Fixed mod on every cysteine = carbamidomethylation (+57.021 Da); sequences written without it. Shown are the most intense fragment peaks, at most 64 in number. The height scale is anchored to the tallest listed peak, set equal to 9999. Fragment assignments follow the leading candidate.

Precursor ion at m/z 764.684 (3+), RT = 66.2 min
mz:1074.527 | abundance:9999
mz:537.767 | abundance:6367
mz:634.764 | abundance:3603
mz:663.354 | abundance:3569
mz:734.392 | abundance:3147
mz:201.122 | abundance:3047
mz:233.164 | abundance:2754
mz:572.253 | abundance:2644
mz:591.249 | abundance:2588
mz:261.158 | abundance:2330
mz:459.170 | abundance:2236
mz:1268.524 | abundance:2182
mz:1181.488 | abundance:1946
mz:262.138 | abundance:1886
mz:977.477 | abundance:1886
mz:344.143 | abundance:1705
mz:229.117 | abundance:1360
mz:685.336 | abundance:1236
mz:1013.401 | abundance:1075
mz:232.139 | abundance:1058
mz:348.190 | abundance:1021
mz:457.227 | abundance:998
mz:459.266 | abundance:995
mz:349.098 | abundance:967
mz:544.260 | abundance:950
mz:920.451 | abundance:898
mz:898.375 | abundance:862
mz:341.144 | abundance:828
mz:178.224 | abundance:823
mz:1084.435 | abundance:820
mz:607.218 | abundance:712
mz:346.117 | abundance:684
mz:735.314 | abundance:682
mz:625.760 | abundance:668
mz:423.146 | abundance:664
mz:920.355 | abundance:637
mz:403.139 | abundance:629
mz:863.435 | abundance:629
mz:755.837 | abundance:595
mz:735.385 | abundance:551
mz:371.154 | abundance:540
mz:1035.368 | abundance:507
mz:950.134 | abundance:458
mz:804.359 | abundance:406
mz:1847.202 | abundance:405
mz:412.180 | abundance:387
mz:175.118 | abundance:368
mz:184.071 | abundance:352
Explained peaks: 175.118 is y1, 232.139 is y2, 459.266 is y4, 663.354 is y6, 734.392 is y7, 863.435 is y8, 920.451 is y9, 977.477 is y10, 1074.527 is y11, 537.767 is y11++, 804.359 is y16++, 229.117 is b2, 344.143 is b3, 459.170 is b4, 572.253 is b5, 685.336 is b6, 201.122 is a2, 544.260 is a5, 341.144 is internal PGGE, 346.117 is internal CGQ, 349.098 is internal MGC, 403.139 is internal GCGQ, 412.180 is internal PGGEA, 457.227 is internal IDDL
Candidate sequences:
1) DIDDLIMGCGQPGGEAGFNIGR - near certain, 99%
Chemical formula: C95H150N28O34S2
Matched intensity: 62%
Bonds covered: 14 of 21
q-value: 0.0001
Protein match: Beta-ketoadipyl CoA thiolase (MSMEG_5273, A0R2Y1)
Protein's organism: Mycolicibacterium smegmatis

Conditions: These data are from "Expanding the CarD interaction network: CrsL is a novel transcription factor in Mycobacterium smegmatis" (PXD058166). Species sampled: Mycolicibacterium smegmatis. Conditions of this sample: material: cells; genotype: ApeB-FLAG; treatment: anhydrotetracycline induction; dose: 10 ng/mL anhydrotetracycline; time: stationary phase (24 h); medium: Middlebrook 7H9 with 0.2% glycerol and 0.05% Tween 80; extract: anti-FLAG immunoprecipitation eluate. Enzymatic digestion was performed using trypsin. Peptides were fragmented with HCD and the spectra were recorded on Orbitrap Fusion Lumos.